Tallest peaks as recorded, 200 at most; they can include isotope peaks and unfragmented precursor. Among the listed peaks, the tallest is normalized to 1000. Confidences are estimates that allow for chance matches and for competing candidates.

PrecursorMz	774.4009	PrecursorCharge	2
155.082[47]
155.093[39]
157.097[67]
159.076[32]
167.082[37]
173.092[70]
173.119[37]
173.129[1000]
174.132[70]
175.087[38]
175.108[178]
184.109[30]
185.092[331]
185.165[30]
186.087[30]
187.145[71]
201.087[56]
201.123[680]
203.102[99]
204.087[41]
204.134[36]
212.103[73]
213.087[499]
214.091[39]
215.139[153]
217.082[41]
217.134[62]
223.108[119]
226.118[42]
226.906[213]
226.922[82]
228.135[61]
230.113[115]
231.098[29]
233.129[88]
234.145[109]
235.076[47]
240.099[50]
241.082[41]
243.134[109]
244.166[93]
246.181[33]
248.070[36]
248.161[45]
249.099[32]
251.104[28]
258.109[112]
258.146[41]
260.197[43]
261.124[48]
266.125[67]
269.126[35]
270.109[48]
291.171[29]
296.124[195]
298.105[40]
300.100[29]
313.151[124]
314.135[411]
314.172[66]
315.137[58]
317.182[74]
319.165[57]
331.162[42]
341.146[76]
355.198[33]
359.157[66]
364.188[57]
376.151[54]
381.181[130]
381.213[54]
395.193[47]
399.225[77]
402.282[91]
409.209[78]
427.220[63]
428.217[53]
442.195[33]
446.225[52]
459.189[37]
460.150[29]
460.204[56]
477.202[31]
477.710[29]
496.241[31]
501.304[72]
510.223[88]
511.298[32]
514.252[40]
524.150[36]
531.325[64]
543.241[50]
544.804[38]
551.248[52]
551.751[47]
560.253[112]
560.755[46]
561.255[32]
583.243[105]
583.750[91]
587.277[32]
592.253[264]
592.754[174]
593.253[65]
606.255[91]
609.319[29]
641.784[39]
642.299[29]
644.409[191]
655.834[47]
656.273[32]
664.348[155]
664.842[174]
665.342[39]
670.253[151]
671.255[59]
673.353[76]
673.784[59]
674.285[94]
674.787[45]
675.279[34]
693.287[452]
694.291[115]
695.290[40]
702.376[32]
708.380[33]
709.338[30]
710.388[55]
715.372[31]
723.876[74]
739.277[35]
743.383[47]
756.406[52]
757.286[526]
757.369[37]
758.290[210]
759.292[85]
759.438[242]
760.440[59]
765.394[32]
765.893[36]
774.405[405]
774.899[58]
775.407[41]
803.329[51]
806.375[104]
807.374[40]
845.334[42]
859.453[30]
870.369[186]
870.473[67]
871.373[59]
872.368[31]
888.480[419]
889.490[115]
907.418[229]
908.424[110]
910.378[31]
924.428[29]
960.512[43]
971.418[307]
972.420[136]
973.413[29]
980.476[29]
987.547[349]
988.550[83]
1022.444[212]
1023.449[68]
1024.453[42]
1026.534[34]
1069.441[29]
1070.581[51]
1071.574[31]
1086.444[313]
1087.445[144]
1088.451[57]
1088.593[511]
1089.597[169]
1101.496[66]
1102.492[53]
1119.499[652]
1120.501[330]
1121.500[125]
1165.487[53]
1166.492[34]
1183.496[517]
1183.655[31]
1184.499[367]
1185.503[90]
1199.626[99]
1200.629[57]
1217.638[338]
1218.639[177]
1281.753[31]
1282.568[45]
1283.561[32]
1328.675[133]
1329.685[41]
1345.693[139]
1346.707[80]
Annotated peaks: a2 = 175.108; b2-H2O = 185.092; b2 = 203.102; y2 = 246.181; b3-H2O = 313.151; b3-NH3 = 314.135; b3-NH3+i = 315.137; b3 = 331.162; internal TQE-H2O = 341.146; internal TQE = 359.157; y3 = 402.282; b4-H2O = 442.195; b4 = 460.204; y4 = 531.325; b5-H2O = 543.241; y9(2+) = 544.804; y10(2+) = 609.319; y5 = 644.409; y11-H2O(2+) = 664.348; y11-NH3(2+) = 664.842; y11-NH3(2+)+i = 665.342; y11(2+) = 673.353; y12(2+) = 723.876; y6 = 759.438; y6+i = 760.440; p-H2O(2+) = 765.394; p-NH3(2+) = 765.893; y7-H2O = 870.473; y7 = 888.480; y7+i = 889.490; y8 = 987.547; y8+i = 988.550; y9-H2O = 1070.581; y9 = 1088.593; y9+i = 1089.597; y10-H2O = 1199.626; y10-H2O+i = 1200.629; y10 = 1217.638; y10+i = 1218.639; y11-NH3 = 1328.675; y11-NH3+i = 1329.685; y11 = 1345.693; y11+i = 1346.707
First choice: TTQETVEDLERVK - high, 99%
Mods: none | Calculated mass: 1546.7839 Da | Precursor error: +2.2 ppm | Matched intensity: 27% | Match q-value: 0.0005 | Neutral mass: 1546.787 Da | Order taken from the database: V12-K13

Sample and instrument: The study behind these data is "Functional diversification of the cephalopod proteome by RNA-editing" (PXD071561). The sample analysed here came from Doryteuthis pealeii. The digest was prepared with trypsin. Fragmentation by HCD; spectra measured on Orbitrap Exploris 480.